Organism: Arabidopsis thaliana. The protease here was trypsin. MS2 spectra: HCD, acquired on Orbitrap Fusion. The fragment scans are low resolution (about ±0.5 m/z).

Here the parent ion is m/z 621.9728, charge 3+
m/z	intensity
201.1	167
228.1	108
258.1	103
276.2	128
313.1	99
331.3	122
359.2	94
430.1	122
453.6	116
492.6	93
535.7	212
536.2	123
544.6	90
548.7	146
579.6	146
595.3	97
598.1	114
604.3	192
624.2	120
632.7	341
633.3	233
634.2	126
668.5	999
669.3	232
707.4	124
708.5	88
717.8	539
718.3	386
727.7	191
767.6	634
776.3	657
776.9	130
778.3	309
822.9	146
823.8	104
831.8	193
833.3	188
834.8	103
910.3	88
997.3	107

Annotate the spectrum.
y13 2+	668.5
y15 2+	767.6
y14 2+	717.8
y12 2+	632.7
y7	778.3
y16 2+	831.8
y11 2+	604.3
b12 2+	579.6
y6	707.4
b4	430.1
b3	331.3
b3-H2O	313.1

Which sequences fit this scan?
TTQVVAGGEDKAQTSSER [high, 99%]

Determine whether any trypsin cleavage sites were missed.
1 skipped, after K11.

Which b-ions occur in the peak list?
b3, b4 and b12.

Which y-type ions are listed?
y6, y7, y11, y12, y13, y14, y15 and y16.